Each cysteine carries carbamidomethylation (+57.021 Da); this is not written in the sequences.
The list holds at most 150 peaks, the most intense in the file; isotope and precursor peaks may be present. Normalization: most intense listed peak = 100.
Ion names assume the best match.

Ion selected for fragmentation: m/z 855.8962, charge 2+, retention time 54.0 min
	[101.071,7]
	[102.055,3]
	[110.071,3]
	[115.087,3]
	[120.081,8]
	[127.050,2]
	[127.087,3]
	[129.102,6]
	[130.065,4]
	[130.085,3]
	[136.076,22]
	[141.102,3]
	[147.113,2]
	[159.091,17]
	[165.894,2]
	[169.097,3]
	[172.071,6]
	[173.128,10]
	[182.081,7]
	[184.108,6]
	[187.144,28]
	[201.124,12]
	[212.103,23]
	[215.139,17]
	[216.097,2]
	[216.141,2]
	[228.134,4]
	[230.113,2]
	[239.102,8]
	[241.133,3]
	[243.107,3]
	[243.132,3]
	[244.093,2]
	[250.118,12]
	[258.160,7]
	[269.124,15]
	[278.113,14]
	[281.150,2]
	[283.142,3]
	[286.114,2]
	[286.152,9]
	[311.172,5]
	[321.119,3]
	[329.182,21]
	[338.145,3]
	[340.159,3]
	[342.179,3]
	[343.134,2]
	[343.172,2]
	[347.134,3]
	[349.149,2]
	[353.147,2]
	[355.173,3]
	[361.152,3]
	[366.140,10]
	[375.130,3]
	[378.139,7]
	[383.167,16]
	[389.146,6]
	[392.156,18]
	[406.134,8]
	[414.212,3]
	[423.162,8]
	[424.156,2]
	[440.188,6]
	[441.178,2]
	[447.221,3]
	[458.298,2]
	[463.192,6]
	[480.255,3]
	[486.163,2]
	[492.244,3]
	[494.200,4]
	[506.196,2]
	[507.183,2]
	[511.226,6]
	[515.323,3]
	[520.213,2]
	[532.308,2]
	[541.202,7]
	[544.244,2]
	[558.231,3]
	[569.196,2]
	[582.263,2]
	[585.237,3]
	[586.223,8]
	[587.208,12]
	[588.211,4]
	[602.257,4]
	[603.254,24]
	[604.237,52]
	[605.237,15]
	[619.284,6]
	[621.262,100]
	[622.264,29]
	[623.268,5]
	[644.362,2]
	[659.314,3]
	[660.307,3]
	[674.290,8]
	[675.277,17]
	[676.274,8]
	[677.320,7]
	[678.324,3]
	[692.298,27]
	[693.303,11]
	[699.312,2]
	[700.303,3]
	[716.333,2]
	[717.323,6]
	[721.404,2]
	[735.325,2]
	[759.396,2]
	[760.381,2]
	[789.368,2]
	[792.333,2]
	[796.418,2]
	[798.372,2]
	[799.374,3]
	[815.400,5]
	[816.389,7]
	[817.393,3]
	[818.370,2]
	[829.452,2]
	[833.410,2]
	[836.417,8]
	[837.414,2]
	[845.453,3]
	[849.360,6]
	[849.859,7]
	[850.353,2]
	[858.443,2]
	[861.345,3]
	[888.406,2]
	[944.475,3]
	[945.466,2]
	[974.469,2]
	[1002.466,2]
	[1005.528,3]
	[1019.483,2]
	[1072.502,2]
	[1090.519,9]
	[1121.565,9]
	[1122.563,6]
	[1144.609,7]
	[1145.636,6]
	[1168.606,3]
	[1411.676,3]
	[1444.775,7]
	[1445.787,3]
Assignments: 136.076 (immonium Y), 141.102 (internal AP-28), 159.091 (immonium W), 169.097 (internal AP), 172.071 (internal NG), 182.081 (y1), 184.108 (internal PN-28), 187.144 (a2), 212.103 (internal PN), 215.139 (b2), 216.141 (b2 isotope), 228.134 (internal IN), 239.102 (y2), 243.107 (internal NAG), 250.118 (internal NY-28), 258.160 (internal VW-28), 269.124 (internal PNG), 278.113 (internal NY), 286.114 (internal NGN), 286.152 (internal VW), 311.172 (b3-18), 329.182 (b3), 340.159 (internal APNG), 342.179 (internal NAGV), 343.134 (internal NGNG), 349.149 (internal YNA), 353.147 (y3), 355.173 (internal WAP), 383.167 (internal PNGN), 392.156 (y4-18), 414.212 (internal AGVW), 440.188 (internal PNGNG), 463.192 (internal NYNA), 492.244 (b4), 507.183 (y5-17), 604.237 (y6-17), 605.237 (y6-17 isotope), 621.262 (y6), 622.264 (y6 isotope), 623.268 (y6 2nd isotope), 659.314 (b6-18), 675.277 (y7-17), 677.320 (b6), 678.324 (b6 isotope), 692.298 (y7), 693.303 (y7 isotope), 716.333 (b7-18), 717.323 (b7-17), 815.400 (b8-18), 816.389 (b8-17), 817.393 (b8-17 isotope), 833.410 (b8), 861.345 (y8-17), 1002.466 (b9-17), 1019.483 (b9), 1090.519 (b10)
Call: TINYNAGVWAPNGNGY [firm, 99%]
PTMs: none
Formula: C77H107N21O24
Precursor mass error: -1.1 ppm
Backbone bonds with an ion: 10 of 15
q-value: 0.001
Observed mass: 1709.778 Da
Cleavage: one end was not made by the enzyme

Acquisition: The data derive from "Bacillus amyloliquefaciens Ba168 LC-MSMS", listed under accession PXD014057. The sample is from Bacillus amyloliquefaciens. Culture supernatant proteins precipitated with ammonium sulfate, FASP digestion with trypsin, C18 desalting; nanoLC-MS/MS on C18 (60 min gradient) with Q Exactive, positive mode, data-dependent top10 HCD. Experimental condition: strain: Ba168 (CGMCC 6462); material: culture supernatant proteins; medium: inorganic nitrogen medium (glucose, ammonium sulfate); time: 72 h; extract: ammonium sulfate precipitate, tryptic digest. Peptides were produced with trypsin as the protease. Note that the instrument was Q Exactive.